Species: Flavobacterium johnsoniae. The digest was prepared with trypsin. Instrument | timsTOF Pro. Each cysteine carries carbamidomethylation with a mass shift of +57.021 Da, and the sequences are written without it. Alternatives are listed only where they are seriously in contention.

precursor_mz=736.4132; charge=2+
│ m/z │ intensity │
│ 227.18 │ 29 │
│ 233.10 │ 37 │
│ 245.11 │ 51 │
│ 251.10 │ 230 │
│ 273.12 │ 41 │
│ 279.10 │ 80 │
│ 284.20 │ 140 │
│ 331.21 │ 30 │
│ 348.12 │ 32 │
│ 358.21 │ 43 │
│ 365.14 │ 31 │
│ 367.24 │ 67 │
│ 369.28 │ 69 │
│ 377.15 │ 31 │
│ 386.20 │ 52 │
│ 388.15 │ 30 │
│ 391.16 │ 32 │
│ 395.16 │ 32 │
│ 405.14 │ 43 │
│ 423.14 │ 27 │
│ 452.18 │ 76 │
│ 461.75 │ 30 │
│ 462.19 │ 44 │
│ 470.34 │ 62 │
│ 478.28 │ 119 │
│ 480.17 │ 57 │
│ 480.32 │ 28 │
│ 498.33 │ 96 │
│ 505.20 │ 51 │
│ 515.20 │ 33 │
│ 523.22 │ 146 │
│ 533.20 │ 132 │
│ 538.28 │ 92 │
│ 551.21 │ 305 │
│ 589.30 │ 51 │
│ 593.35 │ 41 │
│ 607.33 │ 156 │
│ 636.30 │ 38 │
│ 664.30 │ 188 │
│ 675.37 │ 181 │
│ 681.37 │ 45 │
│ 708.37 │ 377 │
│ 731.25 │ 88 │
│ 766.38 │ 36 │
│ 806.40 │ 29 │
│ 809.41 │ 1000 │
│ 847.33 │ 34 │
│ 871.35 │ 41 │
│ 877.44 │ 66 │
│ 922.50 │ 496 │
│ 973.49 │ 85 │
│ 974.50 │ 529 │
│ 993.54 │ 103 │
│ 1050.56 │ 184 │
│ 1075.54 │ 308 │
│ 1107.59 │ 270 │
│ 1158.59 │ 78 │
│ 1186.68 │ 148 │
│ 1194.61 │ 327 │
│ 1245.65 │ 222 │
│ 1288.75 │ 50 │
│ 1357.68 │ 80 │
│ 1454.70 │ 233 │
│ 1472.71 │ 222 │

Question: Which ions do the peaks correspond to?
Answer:
* 675.37 = y(7)
* 806.40 = y(8) +M
* 877.44 = y(9) +A
* 974.50 = y(10) +P
* 1075.54 = y(11) +T
* 538.28 = y(11)(2+)
* 1245.65 = y(13) +GI
* 227.18 = b(2) +II
* 284.20 = b(3) +G
* 498.33 = b(5) +IT
* 480.32 = b(5)-H2O
* 1107.59 = b(12)-H2O
* 1194.61 = b(13)-H2O
* 470.34 = a(5)

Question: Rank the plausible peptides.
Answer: IIGITPAMPSGSSLK
How sure: 99%

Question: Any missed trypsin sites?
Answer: There are none.

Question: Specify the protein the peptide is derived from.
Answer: 1-deoxy-D-xylulose-5-phosphate synthase (dxs, A0A1M5GGZ7), residues 305 to 319.

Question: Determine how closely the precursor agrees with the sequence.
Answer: The calculated m/z comes out at 736.4131, for an error of +0.2 ppm.

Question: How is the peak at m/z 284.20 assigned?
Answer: The ion at m/z 284.20 is b(3), corresponding to the first 3 residues (IIG), charge 1+.